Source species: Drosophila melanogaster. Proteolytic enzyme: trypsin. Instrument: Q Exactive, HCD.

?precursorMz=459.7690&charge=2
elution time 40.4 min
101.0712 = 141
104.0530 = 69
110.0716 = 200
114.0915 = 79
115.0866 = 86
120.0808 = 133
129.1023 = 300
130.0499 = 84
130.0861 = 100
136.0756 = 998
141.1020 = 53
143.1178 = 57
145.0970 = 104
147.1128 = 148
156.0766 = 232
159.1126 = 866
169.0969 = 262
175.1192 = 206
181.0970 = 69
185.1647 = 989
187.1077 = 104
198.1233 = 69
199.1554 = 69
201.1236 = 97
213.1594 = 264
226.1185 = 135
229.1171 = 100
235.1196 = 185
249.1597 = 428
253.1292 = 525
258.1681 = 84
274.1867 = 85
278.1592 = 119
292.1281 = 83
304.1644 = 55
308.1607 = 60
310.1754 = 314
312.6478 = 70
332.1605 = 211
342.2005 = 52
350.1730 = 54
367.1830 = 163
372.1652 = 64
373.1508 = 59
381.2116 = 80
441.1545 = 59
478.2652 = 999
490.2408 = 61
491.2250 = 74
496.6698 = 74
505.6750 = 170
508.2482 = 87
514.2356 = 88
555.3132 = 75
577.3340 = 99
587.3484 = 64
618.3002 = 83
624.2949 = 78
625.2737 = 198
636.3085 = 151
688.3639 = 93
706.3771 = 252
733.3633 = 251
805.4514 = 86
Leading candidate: LVEVPAYK (0.99)
PTMs: none
Molecular formula: C44H71N9O12
Share of listed intensity explained: 42%
Bonds covered: 7 of 7
From protein: Double parked, isoform A (dup, Q7JVY2)
Protein's organism: Drosophila melanogaster
Neutral mass: 917.523 Da
Residues whose order the peaks leave open: none
Explained peaks:
101.0712 = 141 (?)
104.0530 = 69 (?)
110.0716 = 200 (?)
114.0915 = 79 (?)
115.0866 = 86 (?)
120.0808 = 133 (?)
129.1023 = 300 (y1-H2O)
130.0499 = 84 (?)
130.0861 = 100 (y1-NH3)
136.0756 = 998 (imm Y)
141.1020 = 53 (?)
143.1178 = 57 (?)
145.0970 = 104 (?)
147.1128 = 148 (y1)
156.0766 = 232 (?)
159.1126 = 866 (?)
169.0969 = 262 (?)
175.1192 = 206 (?)
181.0970 = 69 (?)
185.1647 = 989 (a2)
187.1077 = 104 (?)
198.1233 = 69 (?)
199.1554 = 69 (?)
201.1236 = 97 (?)
213.1594 = 264 (b2)
226.1185 = 135 (?)
229.1171 = 100 (?)
235.1196 = 185 (?)
249.1597 = 428 (?)
253.1292 = 525 (?)
258.1681 = 84 (?)
274.1867 = 85 (?)
278.1592 = 119 (?)
292.1281 = 83 (?)
304.1644 = 55 (?)
308.1607 = 60 (?)
310.1754 = 314 (y2)
312.6478 = 70 (?)
332.1605 = 211 (PAY internal)
342.2005 = 52 (b3)
350.1730 = 54 (?)
367.1830 = 163 (?)
372.1652 = 64 (?)
373.1508 = 59 (?)
381.2116 = 80 (y3)
441.1545 = 59 (?)
478.2652 = 999 (y4)
490.2408 = 61 (?)
491.2250 = 74 (?)
496.6698 = 74 (?)
505.6750 = 170 (?)
508.2482 = 87 (?)
514.2356 = 88 (?)
555.3132 = 75 (?)
577.3340 = 99 (y5)
587.3484 = 64 (?)
618.3002 = 83 (?)
624.2949 = 78 (?)
625.2737 = 198 (?)
636.3085 = 151 (?)
688.3639 = 93 (y6-H2O)
706.3771 = 252 (y6)
733.3633 = 251 (?)
805.4514 = 86 (y7)